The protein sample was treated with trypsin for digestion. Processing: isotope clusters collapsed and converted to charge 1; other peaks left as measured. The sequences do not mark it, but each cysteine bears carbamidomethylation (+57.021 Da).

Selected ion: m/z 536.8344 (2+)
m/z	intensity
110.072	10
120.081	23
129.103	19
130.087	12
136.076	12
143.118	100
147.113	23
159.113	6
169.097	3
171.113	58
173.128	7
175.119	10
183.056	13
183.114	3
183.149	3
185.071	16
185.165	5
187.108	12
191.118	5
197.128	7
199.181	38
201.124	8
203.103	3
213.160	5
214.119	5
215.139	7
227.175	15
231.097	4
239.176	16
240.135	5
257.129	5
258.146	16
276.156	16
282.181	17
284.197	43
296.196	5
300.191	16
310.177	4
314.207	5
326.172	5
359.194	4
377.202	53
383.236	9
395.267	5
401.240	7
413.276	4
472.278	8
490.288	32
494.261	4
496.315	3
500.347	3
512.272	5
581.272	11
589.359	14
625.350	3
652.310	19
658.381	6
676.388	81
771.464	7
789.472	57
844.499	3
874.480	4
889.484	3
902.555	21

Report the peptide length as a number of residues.
10 residues.

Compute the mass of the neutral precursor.
1071.654 Da, the result of (m/z minus 1.00728) times 2.

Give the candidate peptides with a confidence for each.
* GLLLSVLTEK, probability 0.99

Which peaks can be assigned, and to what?
ion	m/z
y(1)-H2O	129.103
y(1)-NH3	130.087
a(2)	143.118
y(1)	147.113
int. SV-CO	159.113
int. SV-H2O	169.097
b(2)	171.113
int. LS-CO	173.128
int. LS-H2O	183.114
int. VL-CO	185.165
int. SV	187.108
int. LT-H2O	197.128
int. LL-CO	199.181
int. LS	201.124
int. TE-CO	203.103
int. VL	213.160
int. LT	215.139
int. LL	227.175
int. TE	231.097
y(2)-H2O	258.146
y(2)	276.156
int. LSV-H2O	282.181
b(3)	284.197
int. LLS-H2O	296.196
int. LSV	300.191
int. LLS	314.207
y(3)-H2O	359.194
y(3)	377.202
int. SVLT	401.240
int. LLSV	413.276
y(4)-H2O	472.278
y(4)	490.288
y(5)	589.359
y(6)-H2O	658.381
y(6)	676.388
y(7)-H2O	771.464
y(7)	789.472
y(8)	902.555

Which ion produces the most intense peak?
That's a(2) at m/z 143.118, in other words the first 2 residues (GL), charge 1+, minus CO.

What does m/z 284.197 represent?
The ion at m/z 284.197 is b(3), corresponding to the first 3 residues (GLL), charge 1+.

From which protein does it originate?
Mannose-P-dolichol utilization defect 1 protein homolog (LOC118273011, A0A2H1WVY8, Spodoptera frugiperda), residues 7 to 16.